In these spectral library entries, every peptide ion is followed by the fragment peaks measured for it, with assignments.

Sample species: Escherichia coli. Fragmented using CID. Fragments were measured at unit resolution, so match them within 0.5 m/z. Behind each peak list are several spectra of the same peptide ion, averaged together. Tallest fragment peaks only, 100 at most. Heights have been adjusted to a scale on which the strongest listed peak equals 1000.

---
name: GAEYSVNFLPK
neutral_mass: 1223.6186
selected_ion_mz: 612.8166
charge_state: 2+
mz: [804.40, 967.50, 981.40, 717.50, 244.20, 618.30, 964.40, 395.10, 963.40, 548.50, 982.50, 357.30, 504.40, 805.50, 508.20, 868.30, 968.50, 718.50, 539.60, 722.40, 393.30, 577.30, 367.30, 851.30, 403.30, 530.60, 659.40, 946.40, 572.20, 813.00, 579.00, 376.20, 544.40, 421.20, 619.40, 584.20, 869.40, 1078.50, 835.50, 581.50, 549.50, 540.40, 500.30, 293.10, 258.10, 426.30, 850.40, 965.50, 480.20, 450.20, 498.80, 772.70, 280.20, 703.40, 561.30, 386.40, 358.30, 226.30, 576.40, 800.40, 721.30, 375.30, 541.20, 247.20, 443.20, 490.30, 567.50, 949.60, 680.40, 687.30, 484.40, 693.60, 461.20, 586.60, 569.00, 767.70, 724.60, 582.80, 686.40, 706.50, 740.20, 589.30, 554.20, 326.50, 522.40, 433.30, 558.60, 818.30, 814.30, 409.30, 563.40, 839.40, 783.40, 704.40, 950.50, 852.50, 531.50, 550.40, 954.50, 474.30]
intensity: [1000, 718, 683, 605, 453, 401, 323, 314, 287, 261, 236, 229, 178, 176, 171, 165, 161, 143, 137, 132, 130, 130, 128, 127, 124, 116, 114, 112, 103, 100, 97, 96, 95, 95, 89, 84, 83, 80, 78, 77, 76, 75, 75, 75, 73, 71, 69, 67, 67, 67, 65, 65, 64, 63, 60, 58, 57, 57, 56, 55, 54, 54, 53, 52, 50, 50, 50, 50, 48, 46, 46, 45, 43, 43, 43, 43, 42, 42, 42, 42, 41, 41, 40, 40, 40, 40, 39, 37, 37, 36, 36, 35, 35, 35, 35, 34, 34, 33, 33, 32]
label: ["y7+", "y8+", "b9+", "y6+", "y2+", "y5+", "b9-NH3+", null, "b9-H2O+", null, "b9+ iso1", "y3+", "y4+", "y7+ iso1", "b5+", "b8+", "y8+ iso1", "y6+ iso1", null, null, "a4+", null, null, "b8-NH3+", null, null, null, null, null, null, null, null, null, "b4+", "y5+ iso1", "y10++", "b8+ iso1", "b10+", null, null, null, null, null, null, "b3+", null, "b8-H2O+", "b9-NH3+ iso1", null, null, null, null, null, null, null, null, "y3+ iso1", null, null, null, "b7+", null, null, null, null, null, null, "y8-H2O+", null, null, null, null, null, null, null, null, null, null, null, null, null, "b6-H2O+", null, null, null, null, null, null, null, null, null, null, null, null, null, null, null, null, null, null]
Confidence: near certain, 99%

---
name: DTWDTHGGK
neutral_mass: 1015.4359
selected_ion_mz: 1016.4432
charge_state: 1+
mz: [998.50, 901.60, 999.50, 508.50, 813.40, 756.30, 888.40, 499.40, 870.40, 738.30, 980.40, 728.40, 883.30, 910.40, 981.60, 852.30, 694.30, 795.50, 710.30, 782.30, 954.30, 614.60, 800.40, 720.00, 777.30, 398.40, 785.50, 693.30, 712.60, 972.70, 698.50, 963.40, 919.60, 871.50, 755.50, 380.20, 463.40, 826.60, 768.60, 936.50, 619.40, 481.50, 420.10, 676.50, 363.20, 415.00, 468.40, 446.40, 596.40, 711.50, 632.10, 371.20, 773.30, 667.50, 808.40, 937.40, 434.50, 601.40, 911.40, 402.20, 535.40, 310.00, 605.20]
intensity: [1000, 481, 360, 296, 245, 238, 224, 214, 208, 178, 164, 109, 97, 90, 74, 73, 71, 62, 61, 56, 47, 47, 46, 44, 44, 41, 40, 40, 39, 39, 38, 36, 36, 35, 30, 29, 29, 28, 28, 27, 27, 27, 26, 26, 26, 26, 25, 24, 23, 23, 23, 21, 21, 20, 19, 18, 16, 16, 14, 14, 14, 11, 11]
label: ["prec-H2O+", "y8+", null, null, "b7+", "b6+", null, "y5+", "b8+", "b6-H2O+", null, "a6+", "y8-H2O+", null, null, null, null, null, null, null, null, null, null, null, null, null, null, null, null, null, null, null, null, "b8+ iso1", null, null, null, null, null, null, null, null, null, null, null, null, null, null, null, null, null, null, null, null, null, null, null, null, null, null, null, null, null]
Confidence: near certain, 99%

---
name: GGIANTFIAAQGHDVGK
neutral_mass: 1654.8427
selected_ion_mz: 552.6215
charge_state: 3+
mz: [714.80, 679.50, 715.50, 514.80, 706.10, 706.60, 670.90, 670.20, 622.50, 572.00, 541.00, 509.00, 510.60, 530.50, 680.50, 299.10, 772.00, 498.40, 771.30, 228.10, 623.10, 271.00, 700.30, 441.90, 672.00, 535.20, 533.80, 613.30, 497.30, 537.40, 532.30, 227.50, 471.10, 668.60, 406.30, 478.80, 601.30, 882.40, 303.30, 496.20, 528.80, 543.20, 544.40, 413.20, 612.10]
intensity: [1000, 668, 558, 317, 260, 216, 151, 130, 114, 95, 84, 82, 74, 74, 61, 52, 50, 43, 42, 35, 34, 28, 28, 23, 23, 22, 21, 20, 20, 17, 16, 15, 15, 14, 13, 12, 12, 12, 12, 11, 11, 10, 10, 10, 10]
label: ["y14++", "y13++", null, "y15+++", "y14-H2O++", null, null, "y13-H2O++", "y12++", "y11++", null, "y15-H2O+++ or y15-NH3+++", null, null, null, "b4+", null, "y10++", "y15++", "b3+", null, null, null, "y9++", null, null, "y16+++", "y12-H2O++", "b6-NH3+", null, null, null, null, null, null, null, null, null, null, null, null, null, null, null, null]
Confidence: near certain, 99%

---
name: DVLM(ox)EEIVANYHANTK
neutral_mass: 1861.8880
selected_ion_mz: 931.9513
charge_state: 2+
mz: [900.20, 1017.50, 847.40, 1130.60, 901.20, 733.30, 1018.60, 891.10, 1131.60, 1259.60, 570.30, 825.10, 848.50, 1388.60, 846.50, 669.40, 1389.60, 736.80, 433.30, 734.40, 1000.50, 1260.50, 782.50, 902.30, 793.00, 1430.60, 768.50, 715.50, 892.00, 882.50, 1016.50, 1293.60, 557.30, 874.50, 883.50, 1501.60, 830.50, 754.40, 884.50, 1431.50, 441.30, 1371.60, 1372.60, 571.30, 1113.60, 1132.60, 946.50, 872.50, 945.50, 686.30, 829.50, 519.30, 881.40, 716.40, 903.40, 475.10, 750.80, 695.00, 388.20, 816.50, 671.30, 769.40, 1019.50, 362.20, 731.40, 604.30, 999.50, 772.40, 1502.70, 727.60, 568.30, 849.40, 832.40, 791.40, 552.30, 586.30, 755.30, 759.90, 651.40, 453.40, 717.30, 1224.60, 667.40, 486.20, 812.50, 1001.50, 1242.40, 1261.60, 952.30, 698.30, 639.30, 1368.60, 896.40, 670.30, 1535.70, 406.20, 699.30, 737.40, 1366.40, 1112.60]
intensity: [1000, 687, 365, 339, 338, 336, 273, 181, 178, 167, 156, 155, 154, 148, 127, 113, 107, 101, 96, 95, 94, 93, 91, 90, 90, 86, 85, 84, 82, 78, 75, 72, 72, 71, 69, 68, 68, 66, 62, 61, 61, 60, 60, 60, 59, 57, 57, 56, 56, 55, 53, 53, 52, 52, 52, 51, 51, 50, 50, 50, 50, 50, 49, 49, 48, 48, 48, 46, 46, 46, 45, 45, 45, 44, 44, 44, 43, 43, 43, 41, 41, 40, 39, 39, 39, 39, 39, 38, 38, 38, 38, 38, 38, 37, 37, 37, 36, 36, 36, 35]
label: [null, "y9+", "y7+", "y10+", null, "b6+ or y6+", "y9+ iso1", null, "y10+ iso1", "y11+", "y5+", "y14++", "y7+ iso1", "y12+", "b7+", null, "y12+ iso1", null, "y4+", null, "y9-NH3+", "y11+ iso1", null, null, null, "b12+", "y13++", null, null, null, "b9+", "b11+", null, null, null, "b13+", null, null, null, "b12+ iso1", null, "y12-NH3+", "y12-NH3+ iso1", "y5+ iso1", null, null, null, null, "b8+", null, null, null, null, null, null, null, null, null, null, null, null, null, null, "y3+", null, "b5+", null, null, "b13+ iso1", null, null, null, null, null, "y5-H2O+", "b5-H2O+", null, null, null, null, null, null, null, null, null, "y9-NH3+ iso1", null, null, null, null, null, null, null, null, "y13+", null, null, null, null, null]
Confidence: near certain, 99%

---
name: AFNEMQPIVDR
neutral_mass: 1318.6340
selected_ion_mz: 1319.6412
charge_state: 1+
mz: [1302.60, 858.40, 1301.70, 1303.60, 1284.50, 599.40, 1084.40, 1145.20, 721.10, 582.30, 1101.50, 1030.30, 539.30, 987.40, 704.20, 710.50, 1285.60, 593.00, 425.20, 931.40, 914.40, 1277.40, 573.30, 535.40, 969.60, 600.40, 703.30, 686.20, 1146.30, 500.30, 709.30, 913.60, 581.40, 1013.40, 1248.50, 649.30, 727.40, 442.30, 1275.50, 576.20, 462.00, 553.40, 564.40, 687.20, 860.40, 1031.40, 1267.50, 1274.50, 536.10, 1128.20, 783.40, 692.50, 669.30, 841.30, 650.20, 565.30, 668.80, 1259.30, 676.20, 919.40, 548.20, 996.40, 429.10, 558.30, 1067.40, 517.30, 820.40, 443.30, 555.00, 840.50, 823.30, 818.50, 468.40, 1127.40, 886.40, 575.50, 653.40, 771.40, 1012.50, 610.70, 531.20, 455.20, 1260.60, 1257.50, 556.20, 885.10, 995.20, 485.30, 1273.50, 868.40, 915.20, 528.00, 503.30, 625.50, 645.10, 672.40, 691.30, 800.50, 544.20, 1258.70]
intensity: [1000, 738, 429, 301, 238, 217, 187, 138, 136, 127, 119, 97, 97, 90, 82, 76, 76, 72, 64, 56, 51, 50, 45, 45, 45, 44, 42, 42, 41, 41, 40, 40, 38, 37, 37, 37, 36, 35, 35, 31, 29, 29, 29, 29, 29, 28, 27, 26, 26, 26, 25, 25, 25, 24, 24, 24, 23, 23, 23, 22, 22, 22, 22, 22, 22, 21, 21, 20, 20, 20, 20, 19, 19, 19, 19, 19, 19, 19, 18, 18, 18, 18, 17, 17, 17, 16, 16, 16, 16, 16, 16, 16, 16, 16, 15, 15, 15, 15, 15, 14]
label: ["prec-NH3+", "y7+", "prec-H2O+", null, null, "y5+", "y9-NH3+", "b10+", "b6+", "y5-NH3+", "y9+", "b9+", null, "y8+", null, null, null, null, null, null, null, null, null, null, null, "y5+ iso1", null, null, "b10+ iso1", null, null, null, null, null, null, null, null, null, null, null, null, null, null, null, null, "b9+ iso1", null, null, null, null, null, null, null, null, null, null, null, null, null, null, null, null, null, null, null, null, null, null, null, null, null, null, null, null, null, null, null, null, null, null, null, null, null, null, null, null, null, null, null, null, null, null, null, null, null, null, null, null, null, null]
Confidence: near certain, 99%